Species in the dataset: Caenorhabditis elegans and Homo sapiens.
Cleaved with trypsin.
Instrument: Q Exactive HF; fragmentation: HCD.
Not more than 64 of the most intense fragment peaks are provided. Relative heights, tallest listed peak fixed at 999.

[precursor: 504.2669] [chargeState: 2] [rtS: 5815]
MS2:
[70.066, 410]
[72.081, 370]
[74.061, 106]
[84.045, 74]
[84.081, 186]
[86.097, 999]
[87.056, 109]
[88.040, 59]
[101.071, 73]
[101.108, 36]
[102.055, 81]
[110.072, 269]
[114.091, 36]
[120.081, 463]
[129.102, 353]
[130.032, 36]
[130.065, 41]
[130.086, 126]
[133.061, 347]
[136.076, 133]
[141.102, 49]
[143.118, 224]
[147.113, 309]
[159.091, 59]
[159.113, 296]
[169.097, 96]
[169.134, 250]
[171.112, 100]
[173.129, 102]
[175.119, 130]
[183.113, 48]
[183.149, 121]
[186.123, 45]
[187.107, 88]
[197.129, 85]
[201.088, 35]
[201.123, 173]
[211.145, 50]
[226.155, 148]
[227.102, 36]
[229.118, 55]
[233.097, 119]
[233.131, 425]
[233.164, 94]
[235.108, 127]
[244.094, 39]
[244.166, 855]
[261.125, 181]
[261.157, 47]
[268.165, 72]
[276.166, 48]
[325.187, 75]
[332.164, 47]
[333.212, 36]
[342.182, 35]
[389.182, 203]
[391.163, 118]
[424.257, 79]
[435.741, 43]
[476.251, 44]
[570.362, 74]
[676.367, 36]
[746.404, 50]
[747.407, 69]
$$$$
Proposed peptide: M[+15.9949]LAFDGIPK 98%
Modified residues: oxidation on M1
Elemental formula: C46H74N10O13S
Mass error: +3.5 ppm
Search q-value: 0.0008
Observed mass: 1006.519 Da
Order taken from the database: M1-L2, F4-I7
Marked peaks:
70.066 → imm(P)
84.081 → imm(K-NH3)
86.097 → imm(L/I)
88.040 → imm(D)
101.108 → imm(K)
120.081 → imm(F)
129.102 → y1-H2O
130.086 → y1-NH3
143.118 → int. GI-CO
147.113 → y1
171.112 → int. GI
183.149 → int. IP-CO
197.129 → b2-CH4SO
211.145 → int. IP
226.155 → y2-H2O
233.131 → a2
244.166 → y2
261.125 → b2
268.165 → b3-CH4SO
332.164 → b3
391.163 → int. AFDG
676.367 → y6
747.407 → y7